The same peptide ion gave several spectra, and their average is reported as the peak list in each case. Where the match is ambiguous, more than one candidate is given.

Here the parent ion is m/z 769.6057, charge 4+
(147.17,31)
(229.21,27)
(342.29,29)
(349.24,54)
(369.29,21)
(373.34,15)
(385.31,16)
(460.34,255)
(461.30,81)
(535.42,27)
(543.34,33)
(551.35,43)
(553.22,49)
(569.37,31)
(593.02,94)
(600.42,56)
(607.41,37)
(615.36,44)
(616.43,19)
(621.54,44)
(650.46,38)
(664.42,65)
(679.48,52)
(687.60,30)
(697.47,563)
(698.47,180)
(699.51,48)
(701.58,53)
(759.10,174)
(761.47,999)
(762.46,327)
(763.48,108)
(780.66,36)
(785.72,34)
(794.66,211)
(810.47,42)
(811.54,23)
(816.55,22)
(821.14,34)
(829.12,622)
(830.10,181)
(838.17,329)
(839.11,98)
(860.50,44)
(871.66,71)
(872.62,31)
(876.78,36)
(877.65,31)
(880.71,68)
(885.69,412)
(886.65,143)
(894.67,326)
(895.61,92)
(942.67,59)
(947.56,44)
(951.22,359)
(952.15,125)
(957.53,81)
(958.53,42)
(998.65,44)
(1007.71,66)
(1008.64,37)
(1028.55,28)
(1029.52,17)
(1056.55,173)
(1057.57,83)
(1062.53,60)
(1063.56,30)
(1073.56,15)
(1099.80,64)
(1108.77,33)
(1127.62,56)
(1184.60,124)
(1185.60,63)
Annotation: y1 at 147.17, y4 at 460.34, y5 at 607.41, y6 at 664.42, y7 at 761.47, y8 at 860.50, y9 at 947.56, y10 at 1062.53, y15++ at 780.66, b4 at 535.42, b5 at 650.46, b6 at 810.47, b7 at 957.53, b8 at 1056.55, b9 at 1184.60, b9++ at 593.02, b12++ at 759.10, b13++ at 794.66, b15++ at 894.67, b16++ at 951.22, b17++ at 1007.71, b19++ at 1108.77, b15-H2O++ at 885.69, a8 at 1028.55, b14-H2O++ or y16-H2O++ at 829.12, y16++ or b14++ at 838.17, y4 isotope at 461.30, y7 isotope at 762.46, b6 isotope at 811.54, b7 isotope at 958.53, b8 isotope at 1057.57, y10 isotope at 1063.56, b9 isotope at 1185.60
Assignment: LHFHDC(cam)FVQGC(cam)DASLLLDSVPGM(ox)PSEK
Probability: 0.99
Modifications: carbamidomethylation on C6, carbamidomethylation on C11 and oxidation on M23; Order not fixed by the main ion series: L1-H4, G10-D12, S14-L15, P24-E26

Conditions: The material is from Zea mays. How were the ions fragmented? By HCD. Expect fragment mass errors of up to 0.5 m/z.